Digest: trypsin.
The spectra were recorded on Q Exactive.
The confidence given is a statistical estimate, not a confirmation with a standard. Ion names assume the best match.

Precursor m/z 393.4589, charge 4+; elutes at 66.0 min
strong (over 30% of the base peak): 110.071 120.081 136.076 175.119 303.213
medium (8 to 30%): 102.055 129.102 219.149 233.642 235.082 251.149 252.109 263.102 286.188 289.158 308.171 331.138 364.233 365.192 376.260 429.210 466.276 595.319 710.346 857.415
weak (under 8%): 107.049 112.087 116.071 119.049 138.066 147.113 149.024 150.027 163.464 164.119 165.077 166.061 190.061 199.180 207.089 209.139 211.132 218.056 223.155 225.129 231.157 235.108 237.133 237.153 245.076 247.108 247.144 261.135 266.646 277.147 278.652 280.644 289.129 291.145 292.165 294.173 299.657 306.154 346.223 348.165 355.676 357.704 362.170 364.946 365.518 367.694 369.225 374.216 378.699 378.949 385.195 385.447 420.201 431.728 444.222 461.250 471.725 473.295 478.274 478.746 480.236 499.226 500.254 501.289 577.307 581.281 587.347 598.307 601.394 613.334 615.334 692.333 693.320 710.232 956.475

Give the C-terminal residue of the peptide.
Arginine (R)

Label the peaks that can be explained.
110.071: Imm-H; 136.076: Imm-Y; 120.081: Imm-F; 175.119: y1; 303.213: y2; 710.346: y5; 365.192: b3; 252.109: b2; 233.642: y3++; 857.415: y6; 289.158: y4-H2O++; 235.082: b2-NH3; 466.276: y3; 595.319: y4; 251.149: internal HL; 219.149: internal VF-CO; 263.102: internal FD; 102.055: Imm-E; 286.188: y2-NH3; 308.171: b5++; 364.233: internal HLL; 429.210: y6++; 348.165: b3-NH3; 237.133: internal HV; 478.274: b4; 209.139: internal HV-CO; 501.289: internal HLLH; 461.250: b4-NH3; 355.676: y5++; 499.226: internal HVFD; 577.307: y4-H2O; 235.108: internal FD-CO; 245.076: internal DE; 615.334: b5; 956.475: y7; 225.129: y3-NH3++; 223.155: internal HL-CO; 112.087: Imm-R-NH3; 598.307: b5-NH3; 478.746: y7++; 247.144: internal VF; 357.704: b6++; 362.170: internal VFD; 480.236: b8-NH3++; 292.165: internal YK; 364.946: y11++++; 420.201: y6-H2O++; 693.320: y5-NH3; 299.657: b5-NH3++; 692.333: y5-H2O

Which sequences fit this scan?
  NHLLHVFDEYKR: 99%